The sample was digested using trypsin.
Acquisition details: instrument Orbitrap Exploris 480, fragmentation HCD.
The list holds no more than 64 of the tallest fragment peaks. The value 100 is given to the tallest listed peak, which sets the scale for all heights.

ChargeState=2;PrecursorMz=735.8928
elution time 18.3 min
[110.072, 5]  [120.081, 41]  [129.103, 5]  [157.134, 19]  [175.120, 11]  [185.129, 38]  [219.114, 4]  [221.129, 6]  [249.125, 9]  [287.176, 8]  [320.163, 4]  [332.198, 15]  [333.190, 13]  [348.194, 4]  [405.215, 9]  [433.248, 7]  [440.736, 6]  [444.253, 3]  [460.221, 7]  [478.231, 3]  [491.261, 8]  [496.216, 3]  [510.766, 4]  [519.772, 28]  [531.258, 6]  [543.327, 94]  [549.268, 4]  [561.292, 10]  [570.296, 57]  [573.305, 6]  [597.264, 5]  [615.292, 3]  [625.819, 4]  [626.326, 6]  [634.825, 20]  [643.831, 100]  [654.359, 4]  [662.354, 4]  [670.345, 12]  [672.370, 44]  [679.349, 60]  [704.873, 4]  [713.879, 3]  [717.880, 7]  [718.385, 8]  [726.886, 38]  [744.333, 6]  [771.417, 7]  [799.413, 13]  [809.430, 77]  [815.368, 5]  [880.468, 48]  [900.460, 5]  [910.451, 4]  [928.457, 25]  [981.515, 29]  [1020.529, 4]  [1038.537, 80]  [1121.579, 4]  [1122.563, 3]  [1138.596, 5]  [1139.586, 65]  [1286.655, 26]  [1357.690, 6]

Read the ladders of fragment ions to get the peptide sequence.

The precursor ion at m/z 735.8928 carries charge 2+, so its neutral mass is 1469.771 Da.

Series: y; read from: C-terminus; start: water plus a proton (19.018):
y1 175.120: +156.102 = R
y3 333.190: +158.070 = maybe A + S, or G + T; order not shown
y5 543.327: +210.137 = maybe L/I + P; order not shown
y6 672.370: +129.043 = E
y7 809.430: +137.060 = H
y8 880.468: +71.038 = A
y9 981.515: +101.047 = T
y10 1038.537: +57.022 = G
y11 1139.586: +101.049 = T
y12 1286.655: +147.069 = F
y13 1357.690: +71.035 = A
Last y -> MH+ (whole peptide): 113.09 = L/I

b ions: N-terminus first, starting mass one proton (1.007):
b2 185.129: +184.122 = maybe A + L/I; order not shown
b3 332.198: +147.069 = F
b4 433.248: +101.050 = T
b ion 662.354: +229.106 = maybe Q + T; order not shown
b ion 799.413: +137.059 = H
b ion 928.457: +129.044 = E
b ion 1138.596: +210.139 = maybe L/I + P; order not shown
Step from the last b ion to MH+ less water: 314.17 = maybe K + W; order not shown

Result: LAFTGTAHE<210.139><158.070>R, incomplete where a mass is shown. Mass does not tell L from I, so L stands for either.

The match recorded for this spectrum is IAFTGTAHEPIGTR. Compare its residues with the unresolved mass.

PI weighs 210.137, for the gap of 210.139.
GT weighs 158.069, for the gap of 158.070.
Whole peptide: calculated 1469.763 Da, measured 1469.771.

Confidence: confident
Ion assignments: 110.072 is Imm-H, 120.081 is Imm-F, 157.134 is a2, 175.120 is y1, 185.129 is b2, 219.114 is int AF, 221.129 is int FT-CO, 249.125 is int FT, 320.163 is int AFT, 332.198 is b3, 333.190 is y3, 405.215 is y7 2+, 433.248 is b4, 440.736 is y8 2+, 491.261 is y9 2+, 510.766 is y10-H2O 2+, 519.772 is y10 2+, 543.327 is y5, 561.292 is y11-H2O 2+, 570.296 is y11 2+, 573.305 is b6-H2O, 634.825 is y12-H2O 2+, 643.831 is y12 2+, 654.359 is y6-H2O, 662.354 is b7, 670.345 is y13-H2O 2+, 672.370 is y6, 679.349 is y13 2+, 726.886 is p-H2O 2+, 771.417 is a8, 799.413 is b8, 809.430 is y7, 880.468 is y8, 900.460 is a9, 910.451 is b9-H2O, 928.457 is b9, 981.515 is y9, 1020.529 is y10-H2O, 1038.537 is y10, 1121.579 is y11-H2O, 1122.563 is y11-NH3, 1138.596 is b11, 1139.586 is y11, 1286.655 is y12, 1357.690 is y13